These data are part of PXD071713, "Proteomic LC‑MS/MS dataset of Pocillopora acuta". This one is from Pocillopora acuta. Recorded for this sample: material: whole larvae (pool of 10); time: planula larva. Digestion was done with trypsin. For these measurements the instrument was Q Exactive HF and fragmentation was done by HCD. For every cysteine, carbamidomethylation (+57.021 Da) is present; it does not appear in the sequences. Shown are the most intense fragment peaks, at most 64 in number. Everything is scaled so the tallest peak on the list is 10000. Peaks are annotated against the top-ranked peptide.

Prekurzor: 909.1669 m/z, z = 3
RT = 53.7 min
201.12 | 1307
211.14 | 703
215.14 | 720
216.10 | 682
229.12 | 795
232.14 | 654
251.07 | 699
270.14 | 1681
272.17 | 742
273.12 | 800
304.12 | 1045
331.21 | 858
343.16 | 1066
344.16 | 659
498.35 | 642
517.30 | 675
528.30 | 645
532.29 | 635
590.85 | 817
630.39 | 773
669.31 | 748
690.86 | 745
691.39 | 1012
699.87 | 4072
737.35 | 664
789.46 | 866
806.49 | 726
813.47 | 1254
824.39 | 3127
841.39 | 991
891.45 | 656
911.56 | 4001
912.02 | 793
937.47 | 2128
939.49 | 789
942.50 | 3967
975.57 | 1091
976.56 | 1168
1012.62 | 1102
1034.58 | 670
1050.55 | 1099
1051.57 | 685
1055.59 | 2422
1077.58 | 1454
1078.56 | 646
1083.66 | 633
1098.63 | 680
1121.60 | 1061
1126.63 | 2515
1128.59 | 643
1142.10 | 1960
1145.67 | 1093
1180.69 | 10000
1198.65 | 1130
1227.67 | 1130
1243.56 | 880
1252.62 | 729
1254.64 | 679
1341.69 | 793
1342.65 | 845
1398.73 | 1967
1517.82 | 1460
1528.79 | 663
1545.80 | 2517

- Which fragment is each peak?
  * 517.30 = y_5
* 630.39 = y_6 +L
* 911.56 = y_9 +PAI
* 1012.62 = y_10 +T
* 1083.66 = y_11 +A
* 1180.69 = y_12 +P
* 590.85 = y_12^2
* 229.12 = b_2 +DL
* 532.29 = b_4 +FR
* 813.47 = b_7 +PAI
* 942.50 = b_8 +E
* 1055.59 = b_9 +I
* 528.30 = b_9^2
* 1126.63 = b_10 +A
* 1227.67 = b_11 +T
* 1341.69 = b_12 +N
* 1398.73 = b_13 +G
* 699.87 = b_13^2
* 1545.80 = b_14 +F
* 690.86 = b_13-18^2
* 1528.79 = b_14-17
* 201.12 = a_2
* 1098.63 = a_10
* 1517.82 = a_14
* 216.10 = internal TN
* 270.14 = internal PAT
* 273.12 = internal TNG
* 344.16 = internal ATNG

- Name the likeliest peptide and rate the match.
  DLFRPAIEIATNGFPATPAILAAVEK
Chance of being right: 0.99

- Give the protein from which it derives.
  Gamma-glutamyltransferase (pdam_00020128, A0A3M6UBR7, Pocillopora damicornis), residues 204 to 229; it is shared, with other genes numbering 1.